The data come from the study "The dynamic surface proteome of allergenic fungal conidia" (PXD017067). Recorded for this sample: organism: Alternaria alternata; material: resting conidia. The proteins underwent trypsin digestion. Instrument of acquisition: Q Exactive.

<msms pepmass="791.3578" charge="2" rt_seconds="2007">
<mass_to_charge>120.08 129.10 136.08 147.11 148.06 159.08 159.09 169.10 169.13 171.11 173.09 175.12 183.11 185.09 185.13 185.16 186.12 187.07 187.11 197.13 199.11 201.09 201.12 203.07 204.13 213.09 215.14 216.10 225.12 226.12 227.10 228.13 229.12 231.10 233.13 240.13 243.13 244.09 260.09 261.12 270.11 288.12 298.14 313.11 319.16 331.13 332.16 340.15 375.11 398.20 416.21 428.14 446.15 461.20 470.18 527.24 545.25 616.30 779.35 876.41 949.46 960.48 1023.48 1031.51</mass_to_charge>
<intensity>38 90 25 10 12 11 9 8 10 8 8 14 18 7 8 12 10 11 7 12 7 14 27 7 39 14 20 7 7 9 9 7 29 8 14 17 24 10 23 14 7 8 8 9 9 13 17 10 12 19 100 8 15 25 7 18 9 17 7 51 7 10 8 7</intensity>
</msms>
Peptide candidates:
1. IDSGDAFPYAEPDGK | 0.99
PTMs: none
Calculated mass: 1580.6995 Da
Bond coverage: 10 of 14
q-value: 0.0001
Neutral mass: 1580.701 Da
Termini: one end was not made by the enzyme
Ion assignments:
| m/z | ion |
|---|---|
| 416.21 | y4 |
| 129.10 | y1-H2O |
| 876.41 | y8 |
| 204.13 | y2 |
| 120.08 | F immonium |
| 229.12 | b2 |
| 201.12 | a2 |
| 461.20 | int(PYAE) |
| 136.08 | Y immonium |
| 260.09 | int(DSG) |
| 398.20 | y4-H2O |
| 527.24 | y5-H2O |
| 332.16 | int(PYA) |
| 616.30 | y6 |
| 261.12 | int(PY) |
| 201.09 | int(AE) |
| 233.13 | int(PY-CO) |
| 213.09 | int(PD) |
| 331.13 | int(SGDA) |
| 375.11 | int(DSGD) |
| 244.09 | int(GDA) |
| 147.11 | y1 |
| 186.12 | y2-H2O |
| 319.16 | y3 |
| 545.25 | y5 |
| 227.10 | int(EP) |
| 1023.48 | y9 |
| 298.14 | b3-H2O |
| 173.09 | int(AE-CO) |
| 779.35 | y7 |
| 199.11 | int(EP-CO) |
| 187.11 | y2-NH3 |
| 270.11 | int(PDG) |
| 203.07 | int(DS) |
| 185.09 | int(PD-CO) |